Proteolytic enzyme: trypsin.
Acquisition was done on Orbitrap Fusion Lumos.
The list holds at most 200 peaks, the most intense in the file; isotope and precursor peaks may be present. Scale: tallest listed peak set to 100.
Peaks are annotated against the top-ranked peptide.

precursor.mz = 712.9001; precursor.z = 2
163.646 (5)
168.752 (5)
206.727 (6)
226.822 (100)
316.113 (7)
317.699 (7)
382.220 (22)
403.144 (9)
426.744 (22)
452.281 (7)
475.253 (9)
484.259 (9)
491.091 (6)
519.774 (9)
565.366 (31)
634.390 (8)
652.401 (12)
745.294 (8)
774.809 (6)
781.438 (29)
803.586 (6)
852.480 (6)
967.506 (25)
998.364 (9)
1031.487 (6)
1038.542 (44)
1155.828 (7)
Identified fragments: 316.113 = internal EAD | 403.144 = internal SEAD | 452.281 = b1 | 565.366 = b2 | 634.390 = b3-H2O | 652.401 = b3 | 781.438 = b4 | 852.480 = b5 | 967.506 = b6 | 1038.542 = b7
Peptide matches:
- [+304.2071]-FISEADALAAL - near certain, 99%
Modifications: a TMTpro tag on the N-terminus
Chemical formula: C59[13C]7H106N12[15N]2O20
Calculated monoisotopic mass: 1423.7883 Da
Mass error: -1.9 ppm
Bond coverage: 7 of 10
Protein's organism: Bdellovibrio bacteriovorus
Precursor neutral mass: 1423.786 Da
Termini: one end was not made by the enzyme